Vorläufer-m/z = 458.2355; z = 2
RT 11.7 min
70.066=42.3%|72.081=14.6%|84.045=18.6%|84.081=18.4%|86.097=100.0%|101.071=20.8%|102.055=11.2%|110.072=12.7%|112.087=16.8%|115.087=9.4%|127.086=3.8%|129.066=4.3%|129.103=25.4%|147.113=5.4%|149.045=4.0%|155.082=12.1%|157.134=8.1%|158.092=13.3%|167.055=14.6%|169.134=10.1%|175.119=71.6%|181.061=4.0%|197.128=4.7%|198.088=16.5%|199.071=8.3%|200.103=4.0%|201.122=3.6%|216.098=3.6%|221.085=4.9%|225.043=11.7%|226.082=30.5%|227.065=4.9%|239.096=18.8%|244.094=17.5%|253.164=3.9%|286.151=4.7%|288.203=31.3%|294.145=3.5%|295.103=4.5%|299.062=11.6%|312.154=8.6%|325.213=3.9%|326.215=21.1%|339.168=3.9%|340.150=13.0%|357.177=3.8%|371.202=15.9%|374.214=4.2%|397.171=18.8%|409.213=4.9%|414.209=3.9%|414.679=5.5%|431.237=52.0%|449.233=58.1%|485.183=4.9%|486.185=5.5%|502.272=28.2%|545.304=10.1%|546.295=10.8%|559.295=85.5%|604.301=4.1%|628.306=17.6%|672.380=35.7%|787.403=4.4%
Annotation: 175.119 y1 | 374.214 y3 | 431.237 y4 | 502.272 y5 | 559.295 y6 | 672.380 y7 | 787.403 y8 | 244.094 b2 | 357.177 b3 | 158.092 y1-NH3 | 286.151 y2-NH3 | 414.209 y4-NH3 | 226.082 b2-H2O | 227.065 b2-NH3 | 339.168 b3-H2O | 340.150 b3-NH3 | 397.171 b4-NH3 | 101.071 a1 | 216.098 a2 | 449.233 precursor-H2O++ | 129.066 GA internal | 200.103 AQ internal | 84.045 imm. Q-NH3 | 86.097 imm. L/I | 112.087 imm. R-NH3
Likeliest peptide: QDLGAGAQR (confidence 99%)
Mods: none | Molecular formula: C36H62N14O14 | Mass error: -0.6 ppm | Intensity explained: 59% | Order not shown by the fragments: A7-Q8

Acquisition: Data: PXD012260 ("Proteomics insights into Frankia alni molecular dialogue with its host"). Taxonomy: Frankia alni ACN14a. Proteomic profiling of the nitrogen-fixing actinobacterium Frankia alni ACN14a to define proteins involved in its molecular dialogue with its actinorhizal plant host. Experimental condition: strain: ACN14a. Proteolytic enzyme: trypsin. The spectra were recorded on Q Exactive.